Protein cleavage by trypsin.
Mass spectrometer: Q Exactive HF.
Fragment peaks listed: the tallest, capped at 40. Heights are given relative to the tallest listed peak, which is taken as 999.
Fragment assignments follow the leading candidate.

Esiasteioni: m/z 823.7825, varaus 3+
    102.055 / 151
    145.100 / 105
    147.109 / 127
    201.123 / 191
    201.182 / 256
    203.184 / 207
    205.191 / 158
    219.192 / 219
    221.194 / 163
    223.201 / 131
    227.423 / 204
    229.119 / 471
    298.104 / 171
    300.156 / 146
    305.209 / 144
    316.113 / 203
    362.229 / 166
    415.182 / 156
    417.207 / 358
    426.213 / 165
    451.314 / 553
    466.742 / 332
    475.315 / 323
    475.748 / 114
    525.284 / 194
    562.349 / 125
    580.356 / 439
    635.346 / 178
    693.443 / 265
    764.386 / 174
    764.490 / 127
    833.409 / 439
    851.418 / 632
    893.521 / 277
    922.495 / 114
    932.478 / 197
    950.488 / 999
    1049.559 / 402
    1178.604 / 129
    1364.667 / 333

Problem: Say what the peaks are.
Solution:
y1+	451.31
y2+	580.36
y3+	693.44
y4+	764.49
y5+	893.52
b1+	362.23
b2+	475.32
b3+	635.35
b4+	764.39
b5+	851.42
b6+	950.49
b7+	1049.56
b8+	1178.60
b10+	1364.67
y2-H2O+	562.35
b5-H2O+	833.41
b6-H2O+	932.48
a6+	922.50
internal-VE-CO	201.12
internal-VE	229.12
internal-EAD-H2O	298.10
internal-VEA	300.16
internal-EAD	316.11
internal-VEAD	415.18
Imm-E	102.06
intact tag	305.21

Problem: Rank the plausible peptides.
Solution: [iTRAQ8plex]-GLC[Carbamidomethyl]ESVVEADLVEALEK[iTRAQ8plex]
How sure: 0.99